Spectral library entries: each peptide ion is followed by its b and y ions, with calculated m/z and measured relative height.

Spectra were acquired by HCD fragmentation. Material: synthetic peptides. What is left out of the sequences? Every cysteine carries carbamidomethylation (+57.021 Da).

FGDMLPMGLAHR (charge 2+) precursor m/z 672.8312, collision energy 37
175.119 22 y1
205.097 5 b2
312.178 4 y2
320.124 59 b3
383.215 3 y3
391.211 5 y7^2+
451.165 2 b4
553.320 9 y5
684.361 7 y6
781.414 100 y7
894.498 9 y8
1025.538 4 y9
1197.587 3 y11

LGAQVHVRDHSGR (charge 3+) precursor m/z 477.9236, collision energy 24
171.113 11 b2
242.150 3 b3
364.183 5 y6^2+
370.208 4 b4
413.718 7 y7^2+
456.231 5 y4
469.277 2 b5
482.247 25 y8^2+
488.770 4 b9^2+
531.781 22 y9^2+
595.810 23 y10^2+
606.336 1 b6
631.329 32 y11^2+
659.840 100 y12^2+
705.404 2 b7

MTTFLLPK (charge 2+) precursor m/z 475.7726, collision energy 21
147.113 2 y1
233.095 43 b2
244.166 24 y2
334.143 1 b3
357.250 9 y3
359.729 5 y6^2+
410.252 3 y7^2+
470.334 8 y4
481.212 1 b4
594.296 3 b5
617.402 17 y5
707.380 3 b6
718.450 100 y6
819.497 62 y7

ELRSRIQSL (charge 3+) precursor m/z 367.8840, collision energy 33
132.102 70 y1
219.134 27 y2
243.134 4 b2
321.688 91 b5^2+
378.230 57 b6^2+
399.235 9 b3
430.259 7 y7^2+
442.259 100 b7^2+
485.775 20 b8^2+
486.267 20 b4
486.801 7 y8^2+
642.368 5 b5
755.452 5 b6
883.511 4 b7

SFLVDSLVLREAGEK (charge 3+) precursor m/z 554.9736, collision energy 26
147.113 2 y1
235.108 24 b2
348.192 9 b3
451.259 2 y8^2+
551.317 7 y10^2+
608.830 28 y11^2+
658.364 55 y12^2+
714.906 100 y13^2+
788.441 2 y14^2+
901.510 2 y8

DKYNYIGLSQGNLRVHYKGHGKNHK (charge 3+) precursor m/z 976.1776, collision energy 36
147.113 20 y1
244.129 100 b2
284.172 52 y2
398.215 52 y3
407.193 95 b3
521.235 34 b4
526.310 11 y4
583.331 45 y5
684.299 39 b5
720.390 20 y6
777.411 48 y7
797.383 14 b6
872.977 20 y15^2+
905.506 16 y8
937.006 11 y16^2+
980.522 36 y17^2+
1037.064 11 y18^2+
1065.575 86 y19^2+
1068.570 18 y9
1122.117 43 y20^2+
1203.649 16 y21^2+
1205.629 9 y10
1260.670 25 y22^2+

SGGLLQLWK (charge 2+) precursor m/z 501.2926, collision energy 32
145.061 46 b2
147.113 33 y1
202.082 61 b3
315.166 24 b4
333.192 64 y2
344.213 5 y5^2+
400.755 3 y6^2+
428.250 10 b5
446.276 45 y3
574.335 39 y4
669.393 4 b7
687.419 100 y5
800.503 14 y6
857.524 37 y7
914.546 20 y8

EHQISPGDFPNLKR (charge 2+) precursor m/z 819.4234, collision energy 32
175.119 17 y1
267.109 69 b2
395.167 74 b3
508.251 17 b4
522.285 2 y9^2+
595.283 17 b5
627.394 14 y5
754.902 7 y13^2+
774.462 60 y6
864.385 2 b8
946.510 7 y8
1043.563 100 y9
1130.595 81 y10
1243.679 40 y11
1371.738 21 y12

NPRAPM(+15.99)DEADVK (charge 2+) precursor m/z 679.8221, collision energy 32
147.113 64 y1
212.103 3 b2
246.181 100 y2
361.208 12 y3
368.204 9 b3
399.682 3 b7^2+
432.245 12 y4
439.241 12 b4
464.203 9 b8^2+
499.722 6 b9^2+
557.235 21 b10^2+
561.288 15 y5
574.274 6 y10^2+
622.801 3 y11^2+
683.329 9 b6
798.356 18 b7
927.399 16 b8
991.440 3 y9
998.436 10 b9
1113.463 85 b10
1212.531 16 b11

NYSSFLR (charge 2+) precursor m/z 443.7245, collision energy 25
175.119 5 y1
278.114 14 b2
288.203 4 y2
365.146 2 b3
386.703 3 y6^2+
435.271 6 y3
522.303 24 y4
609.336 100 y5
772.399 7 y6